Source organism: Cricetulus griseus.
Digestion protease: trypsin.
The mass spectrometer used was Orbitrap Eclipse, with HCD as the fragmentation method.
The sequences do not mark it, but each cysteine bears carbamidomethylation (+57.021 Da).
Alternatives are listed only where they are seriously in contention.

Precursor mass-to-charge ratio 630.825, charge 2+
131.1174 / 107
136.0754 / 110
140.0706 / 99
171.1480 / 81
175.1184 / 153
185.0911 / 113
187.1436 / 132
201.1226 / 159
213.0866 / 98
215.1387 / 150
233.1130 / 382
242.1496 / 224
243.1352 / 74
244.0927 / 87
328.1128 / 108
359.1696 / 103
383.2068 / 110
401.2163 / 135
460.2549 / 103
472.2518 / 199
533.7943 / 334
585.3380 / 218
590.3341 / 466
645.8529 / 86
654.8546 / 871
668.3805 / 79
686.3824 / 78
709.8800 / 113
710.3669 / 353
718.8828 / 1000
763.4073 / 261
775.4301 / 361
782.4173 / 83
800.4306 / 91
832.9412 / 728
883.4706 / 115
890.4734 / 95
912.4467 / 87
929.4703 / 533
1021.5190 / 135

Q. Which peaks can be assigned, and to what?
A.
233.1130 → y2
359.1696 → b3
472.2518 → b4
585.3380 → b5
686.3824 → b6
800.4306 → b7
929.4703 → b8
668.3805 → b6-H2O
782.4173 → b7-H2O
912.4467 → b8-NH3

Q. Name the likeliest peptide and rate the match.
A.
1. NPFLITNEVVD - almost certain